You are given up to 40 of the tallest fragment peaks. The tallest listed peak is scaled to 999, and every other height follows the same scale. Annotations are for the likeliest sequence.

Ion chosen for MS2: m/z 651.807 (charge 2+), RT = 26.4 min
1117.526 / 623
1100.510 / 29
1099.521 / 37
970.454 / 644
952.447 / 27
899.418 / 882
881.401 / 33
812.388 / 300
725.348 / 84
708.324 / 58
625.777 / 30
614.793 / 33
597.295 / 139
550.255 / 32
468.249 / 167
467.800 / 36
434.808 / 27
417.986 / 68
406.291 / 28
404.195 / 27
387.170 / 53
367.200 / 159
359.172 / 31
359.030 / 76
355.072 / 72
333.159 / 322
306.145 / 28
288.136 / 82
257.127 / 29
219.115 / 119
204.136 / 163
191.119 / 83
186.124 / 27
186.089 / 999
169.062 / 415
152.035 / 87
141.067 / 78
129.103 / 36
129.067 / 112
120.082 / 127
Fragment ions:
y2	204.14
y3	367.20
y4	468.25
y5	597.30
y6	725.35
y7	812.39
y8	899.42
y9	970.45
y10	1117.53
b2	186.09
b3	333.16
b4	404.20
y1-H2O	129.10
y2-H2O	186.12
y6-NH3	708.32
y8-H2O	881.40
y9-H2O	952.45
y10-H2O	1099.52
y10-NH3	1100.51
y10-H2O^2	550.26
b2-NH3	169.06
b4-NH3	387.17
int(FA-CO)	191.12
int(FA)	219.12
int(FAS-H2O)	288.14
int(FAS)	306.15
imm F	120.08
Call: GQFASSQETYGK [secure]
Formula: C56H83N15O21 | Calculated mass: 1301.5888 Da | Matched intensity: 89% | Stretches of unproven order: G1-Q2, G11-K12

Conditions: Organism: Homo sapiens. Fragmentation mode: HCD.